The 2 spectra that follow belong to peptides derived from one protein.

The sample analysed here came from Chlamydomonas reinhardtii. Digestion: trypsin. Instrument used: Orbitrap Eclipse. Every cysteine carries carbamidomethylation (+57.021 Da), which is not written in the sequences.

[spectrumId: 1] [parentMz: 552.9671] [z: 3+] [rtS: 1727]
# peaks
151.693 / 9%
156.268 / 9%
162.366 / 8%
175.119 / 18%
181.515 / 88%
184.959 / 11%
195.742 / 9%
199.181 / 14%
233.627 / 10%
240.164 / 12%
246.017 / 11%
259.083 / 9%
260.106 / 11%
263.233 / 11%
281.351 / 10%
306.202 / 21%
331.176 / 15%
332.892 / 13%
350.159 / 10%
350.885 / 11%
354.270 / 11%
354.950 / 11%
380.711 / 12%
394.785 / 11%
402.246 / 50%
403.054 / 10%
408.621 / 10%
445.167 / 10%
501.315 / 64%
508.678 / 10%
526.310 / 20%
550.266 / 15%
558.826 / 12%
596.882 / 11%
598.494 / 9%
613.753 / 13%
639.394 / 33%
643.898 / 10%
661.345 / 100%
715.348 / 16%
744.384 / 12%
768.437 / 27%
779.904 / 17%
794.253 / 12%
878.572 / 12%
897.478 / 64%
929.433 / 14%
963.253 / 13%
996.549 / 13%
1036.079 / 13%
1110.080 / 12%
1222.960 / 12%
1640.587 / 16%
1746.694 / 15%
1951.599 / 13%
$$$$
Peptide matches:
- LRQQLEEVCVGAVR	99%
Fragment matches: y1 175.12, y4 402.25, y5 501.32, y6 661.35, y6++ 331.18, y7++ 380.71, b4 526.31, b5 639.39, b6 768.44, b7 897.48, b8 996.55, internal VC 260.11

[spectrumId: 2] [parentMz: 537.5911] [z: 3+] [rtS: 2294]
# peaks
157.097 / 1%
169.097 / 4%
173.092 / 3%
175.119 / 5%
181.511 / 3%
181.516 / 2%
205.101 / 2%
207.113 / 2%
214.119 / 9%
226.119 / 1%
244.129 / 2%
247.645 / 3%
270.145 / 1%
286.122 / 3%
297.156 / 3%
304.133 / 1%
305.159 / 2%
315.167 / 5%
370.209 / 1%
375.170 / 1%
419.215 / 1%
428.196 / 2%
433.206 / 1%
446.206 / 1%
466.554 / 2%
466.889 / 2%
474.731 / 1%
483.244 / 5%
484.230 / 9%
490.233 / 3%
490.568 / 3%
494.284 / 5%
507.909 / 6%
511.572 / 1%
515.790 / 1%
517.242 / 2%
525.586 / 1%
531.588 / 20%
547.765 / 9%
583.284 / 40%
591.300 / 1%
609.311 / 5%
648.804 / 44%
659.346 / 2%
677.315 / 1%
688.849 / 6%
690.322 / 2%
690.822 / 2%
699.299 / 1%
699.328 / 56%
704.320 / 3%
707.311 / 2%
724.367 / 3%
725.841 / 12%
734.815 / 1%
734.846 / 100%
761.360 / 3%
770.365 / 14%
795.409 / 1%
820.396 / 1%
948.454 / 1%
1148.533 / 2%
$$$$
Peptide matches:
- AAATMAEQLDDYRR	99%
Fragment matches: y1 175.12, y3 494.28, y3++ 247.65, y4 609.31, y4++ 305.16, y6++ 419.22, y7++ 483.24, y8++ 547.77, y9++ 583.28, y10++ 648.80, y11++ 699.33, y11+++ 466.55, y12++ 734.85, y12+++ 490.23, y13++ 770.37, b3 214.12, b4 315.17, b5 446.21, b6 517.24, y4-H2O 591.30, y5-NH3 707.31, y6-NH3 820.40, y7-NH3 948.45, y7-NH3++ 474.73, y9-NH3 1148.53, y11-H2O++ 690.32, y12-H2O++ 725.84, y13-H2O++ 761.36, b4-H2O 297.16, b5-H2O 428.20, prec-H2O+++ 531.59, internal AT 173.09, internal AAT-H2O 226.12, internal AAT 244.13, internal ATM-H2O 286.12, internal ATM 304.13, internal AATM 375.17, y11+++ M+1 466.89, y12+++ M+1 490.57, y11-H2O++ M+1 690.82

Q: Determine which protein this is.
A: Uncharacterized protein (CHLRE_03g177650v5, A0A2K3DXH6).